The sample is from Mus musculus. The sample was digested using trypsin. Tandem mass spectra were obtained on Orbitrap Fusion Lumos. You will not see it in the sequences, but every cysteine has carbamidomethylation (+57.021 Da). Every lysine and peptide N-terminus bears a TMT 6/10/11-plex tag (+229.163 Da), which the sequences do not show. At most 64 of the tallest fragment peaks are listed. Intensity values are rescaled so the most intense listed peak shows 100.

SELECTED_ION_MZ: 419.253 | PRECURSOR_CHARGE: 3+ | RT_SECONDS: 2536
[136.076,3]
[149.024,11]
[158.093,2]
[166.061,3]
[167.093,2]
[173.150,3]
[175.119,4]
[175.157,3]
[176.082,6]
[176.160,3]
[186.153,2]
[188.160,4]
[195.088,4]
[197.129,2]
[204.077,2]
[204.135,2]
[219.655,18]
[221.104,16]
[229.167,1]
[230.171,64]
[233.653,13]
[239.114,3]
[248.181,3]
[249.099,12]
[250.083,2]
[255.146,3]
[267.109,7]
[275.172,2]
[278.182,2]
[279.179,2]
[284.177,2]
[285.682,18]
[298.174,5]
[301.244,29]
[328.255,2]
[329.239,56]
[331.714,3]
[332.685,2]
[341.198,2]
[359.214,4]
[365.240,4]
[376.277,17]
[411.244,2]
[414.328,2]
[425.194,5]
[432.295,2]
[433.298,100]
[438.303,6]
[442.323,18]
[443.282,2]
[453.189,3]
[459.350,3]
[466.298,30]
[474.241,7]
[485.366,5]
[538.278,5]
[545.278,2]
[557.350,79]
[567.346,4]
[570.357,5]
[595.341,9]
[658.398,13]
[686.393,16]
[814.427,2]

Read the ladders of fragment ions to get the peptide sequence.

Precursor neutral mass is 1254.737 Da (m/z 419.253, charge state 3+).

Reading from the C-terminal end, the y series starts at water plus a proton (19.018):
y1 376.277: +357.259 = K(+229.16)
y2 433.298: +57.021 = G
y3 570.357: +137.059 = H
y5 814.427: +244.070 = possibly D + E, or M(+15.99) + P (order not shown)
Mass difference, last y ion to MH+: 441.32 = possibly L/I + V, after taking off the terminal +229.16 (order not shown)

b ladder (N-terminus first), start = proton (1.007):
b1 329.239: +328.232 = V with the terminal +229.16
b2 442.323: +113.084 = L/I
b3 557.350: +115.027 = D
b4 686.393: +129.043 = E
The last b ion falls 551.34 short of MH+ minus water, which corresponds to a gap that this step does not resolve

It matches VLDEHGK, which is 1254.734 Da by calculation. Note that the steps do not separate L from I.

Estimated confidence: confident, 99%
What each peak is: 376.28 y1 | 433.30 y2 | 570.36 y3 | 285.68 y3++ | 814.43 y5 | 329.24 b1 | 442.32 b2 | 557.35 b3 | 686.39 b4 | 341.20 y4-H2O++ | 301.24 a1 | 414.33 a2 | 658.40 a4 | 167.09 internal HG-CO | 195.09 internal HG | 239.11 internal EH-CO | 249.10 internal EH-H2O | 267.11 internal EH | 230.17 intact tag